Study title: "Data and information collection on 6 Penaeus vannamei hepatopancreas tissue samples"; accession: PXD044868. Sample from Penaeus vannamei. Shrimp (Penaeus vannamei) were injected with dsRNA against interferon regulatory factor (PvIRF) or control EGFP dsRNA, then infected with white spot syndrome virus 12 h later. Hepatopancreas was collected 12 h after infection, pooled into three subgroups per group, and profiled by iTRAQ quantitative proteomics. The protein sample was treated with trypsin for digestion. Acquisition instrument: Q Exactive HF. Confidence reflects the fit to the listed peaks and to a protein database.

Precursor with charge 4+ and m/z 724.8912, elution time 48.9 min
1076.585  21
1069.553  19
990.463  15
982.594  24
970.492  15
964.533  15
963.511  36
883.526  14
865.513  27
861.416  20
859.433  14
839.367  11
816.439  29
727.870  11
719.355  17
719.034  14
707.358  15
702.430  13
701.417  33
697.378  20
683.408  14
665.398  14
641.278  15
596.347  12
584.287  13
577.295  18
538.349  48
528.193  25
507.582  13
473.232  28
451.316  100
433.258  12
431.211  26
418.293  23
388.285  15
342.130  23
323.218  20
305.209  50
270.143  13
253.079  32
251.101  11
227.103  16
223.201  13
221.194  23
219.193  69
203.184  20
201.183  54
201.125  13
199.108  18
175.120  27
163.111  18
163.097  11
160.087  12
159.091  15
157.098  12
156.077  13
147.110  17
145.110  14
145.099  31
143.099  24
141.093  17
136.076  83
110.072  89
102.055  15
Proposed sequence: K(+304.21)YSVTVPTPEDGEILFDYSK(+304.21)
Match confidence: 85%
Other contenders: anything else, 15%
Modifications: an iTRAQ 8-plex tag on K1 and an iTRAQ 8-plex tag on K20
Precursor error: -0.4 ppm
Bond coverage: 9 of 19
Protein: Glucose-6-phosphate isomerase (C7M84_016420, A0A423SN06)
Taxon: Penaeus vannamei
Order not shown by the fragments: K1-S3, V4-T5, P7-I14
What each peak is: immonium E at 102.055, immonium Y at 136.076, int PED at 342.130, b5-H2O++ at 433.258, y1 at 451.316, int PEDGE at 528.193, y2 at 538.349, int PEDGEI at 641.278, b3-H2O at 665.398, b3 at 683.408, y3 at 701.417, y4 at 816.439, b5-H2O at 865.513, b5 at 883.526, y5 at 963.511, b6 at 982.594, y6 at 1076.585